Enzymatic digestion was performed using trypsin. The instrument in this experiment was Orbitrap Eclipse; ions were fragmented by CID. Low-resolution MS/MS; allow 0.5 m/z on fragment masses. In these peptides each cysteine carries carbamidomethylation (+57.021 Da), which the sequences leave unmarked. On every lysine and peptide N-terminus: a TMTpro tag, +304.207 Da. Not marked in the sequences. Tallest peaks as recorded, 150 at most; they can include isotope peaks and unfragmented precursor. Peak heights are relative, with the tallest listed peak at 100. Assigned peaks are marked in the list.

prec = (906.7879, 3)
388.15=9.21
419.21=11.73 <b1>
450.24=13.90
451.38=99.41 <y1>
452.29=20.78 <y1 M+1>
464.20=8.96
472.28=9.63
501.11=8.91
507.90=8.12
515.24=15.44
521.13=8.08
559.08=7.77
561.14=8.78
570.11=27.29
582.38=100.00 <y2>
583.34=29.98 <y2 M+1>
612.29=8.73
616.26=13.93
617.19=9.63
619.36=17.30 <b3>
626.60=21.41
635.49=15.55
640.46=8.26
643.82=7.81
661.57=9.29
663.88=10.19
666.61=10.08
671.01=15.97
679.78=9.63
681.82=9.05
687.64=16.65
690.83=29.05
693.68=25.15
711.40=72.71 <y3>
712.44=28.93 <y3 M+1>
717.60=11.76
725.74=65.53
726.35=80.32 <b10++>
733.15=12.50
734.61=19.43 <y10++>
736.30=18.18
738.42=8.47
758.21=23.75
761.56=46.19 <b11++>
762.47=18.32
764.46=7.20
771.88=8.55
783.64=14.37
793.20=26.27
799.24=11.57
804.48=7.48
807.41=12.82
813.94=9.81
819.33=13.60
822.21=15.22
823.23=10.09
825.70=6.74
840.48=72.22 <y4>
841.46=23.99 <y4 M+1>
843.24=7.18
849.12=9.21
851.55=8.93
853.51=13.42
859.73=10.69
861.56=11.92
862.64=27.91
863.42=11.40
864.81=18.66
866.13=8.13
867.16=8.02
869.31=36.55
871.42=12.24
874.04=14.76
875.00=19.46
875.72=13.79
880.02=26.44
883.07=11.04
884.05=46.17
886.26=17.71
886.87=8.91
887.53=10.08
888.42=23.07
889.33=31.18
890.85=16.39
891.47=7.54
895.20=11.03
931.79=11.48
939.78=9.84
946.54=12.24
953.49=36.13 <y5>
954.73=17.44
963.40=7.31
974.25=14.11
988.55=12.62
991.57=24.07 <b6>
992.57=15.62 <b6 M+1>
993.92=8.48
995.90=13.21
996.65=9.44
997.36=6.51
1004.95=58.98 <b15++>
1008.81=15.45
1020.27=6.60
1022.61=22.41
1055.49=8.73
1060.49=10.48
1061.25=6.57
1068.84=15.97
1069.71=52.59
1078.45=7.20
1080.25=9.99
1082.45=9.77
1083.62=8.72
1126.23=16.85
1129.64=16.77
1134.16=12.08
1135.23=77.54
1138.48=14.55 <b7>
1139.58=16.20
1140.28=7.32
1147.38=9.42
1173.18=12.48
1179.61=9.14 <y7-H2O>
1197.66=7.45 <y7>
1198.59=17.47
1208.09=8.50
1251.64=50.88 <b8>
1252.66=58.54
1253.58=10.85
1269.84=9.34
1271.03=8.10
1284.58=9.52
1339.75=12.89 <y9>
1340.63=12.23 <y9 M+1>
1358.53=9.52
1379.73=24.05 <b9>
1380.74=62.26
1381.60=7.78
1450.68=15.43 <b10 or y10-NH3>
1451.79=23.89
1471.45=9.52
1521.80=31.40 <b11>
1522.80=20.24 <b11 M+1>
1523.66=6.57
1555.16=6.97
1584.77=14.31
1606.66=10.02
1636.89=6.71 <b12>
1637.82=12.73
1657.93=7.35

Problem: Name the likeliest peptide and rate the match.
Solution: NLSNEEM[Oxidation]IQAADELEEMK, 0.99

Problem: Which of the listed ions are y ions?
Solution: y1, y2, y3, y4, y5, y7, y9 and y10.

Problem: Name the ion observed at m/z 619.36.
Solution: The peak at m/z 619.36 comes from b3, that is, the first 3 residues (NLS), charge 1+.

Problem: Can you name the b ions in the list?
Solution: b1, b3, b6, b7, b8, b9, b10, b11, b12 and b15.